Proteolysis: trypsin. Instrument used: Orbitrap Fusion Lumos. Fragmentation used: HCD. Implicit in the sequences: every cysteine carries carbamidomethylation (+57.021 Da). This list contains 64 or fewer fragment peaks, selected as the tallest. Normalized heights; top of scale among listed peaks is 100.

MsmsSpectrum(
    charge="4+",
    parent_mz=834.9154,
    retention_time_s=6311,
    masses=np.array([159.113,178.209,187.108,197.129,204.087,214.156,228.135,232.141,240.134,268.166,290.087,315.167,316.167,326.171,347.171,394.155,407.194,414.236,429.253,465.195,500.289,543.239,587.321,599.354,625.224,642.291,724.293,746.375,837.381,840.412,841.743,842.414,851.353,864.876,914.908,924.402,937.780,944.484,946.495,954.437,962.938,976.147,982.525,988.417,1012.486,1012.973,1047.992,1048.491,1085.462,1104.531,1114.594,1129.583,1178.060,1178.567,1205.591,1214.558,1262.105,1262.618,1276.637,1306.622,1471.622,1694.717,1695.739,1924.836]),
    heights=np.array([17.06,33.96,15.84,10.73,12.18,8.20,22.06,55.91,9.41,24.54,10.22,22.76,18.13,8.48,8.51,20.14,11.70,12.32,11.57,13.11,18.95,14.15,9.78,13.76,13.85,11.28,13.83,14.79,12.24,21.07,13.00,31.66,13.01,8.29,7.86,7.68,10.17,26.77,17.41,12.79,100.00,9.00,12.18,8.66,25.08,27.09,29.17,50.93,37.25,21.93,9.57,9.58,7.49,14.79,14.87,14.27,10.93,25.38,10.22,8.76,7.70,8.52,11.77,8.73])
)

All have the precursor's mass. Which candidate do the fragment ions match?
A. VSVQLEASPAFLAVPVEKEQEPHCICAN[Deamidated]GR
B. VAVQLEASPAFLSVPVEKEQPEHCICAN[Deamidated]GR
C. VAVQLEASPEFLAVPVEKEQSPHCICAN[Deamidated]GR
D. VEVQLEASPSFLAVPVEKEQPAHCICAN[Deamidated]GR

A, i.e. VSVQLEASPAFLAVPVEKEQEPHCICAN[Deamidated]GR. Matching b and y ions: 21 for A, 10 for B, 6 for C and 4 for D.

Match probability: 99%
Fragment assignments: {"159.113": "a2", "187.108": "b2", "197.129": "int. VP", "228.135": "int. VQ", "232.141": "y2", "268.166": "b3-H2O", "315.167": "int. SVQ", "316.167": "int. PAF", "326.171": "int. PVE", "347.171": "y3", "414.236": "b4", "429.253": "int. PAFL", "500.289": "int. PAFLA", "543.239": "y9^2", "599.354": "int. PAFLAV", "642.291": "y16^3", "841.743": "y22^3", "851.353": "y7", "864.876": "y14^2", "954.437": "y16-NH3^2", "962.938": "y16^2", "982.525": "b10", "988.417": "y8", "1012.486": "y17^2", "1047.992": "y18^2", "1048.491": "y18^2 13C", "1085.462": "y9", "1104.531": "y19^2", "1129.583": "b11", "1178.060": "y20^2", "1178.567": "y20^2 13C", "1262.105": "y22^2", "1262.618": "y22^2 13C", "1471.622": "y12", "1924.836": "y16"}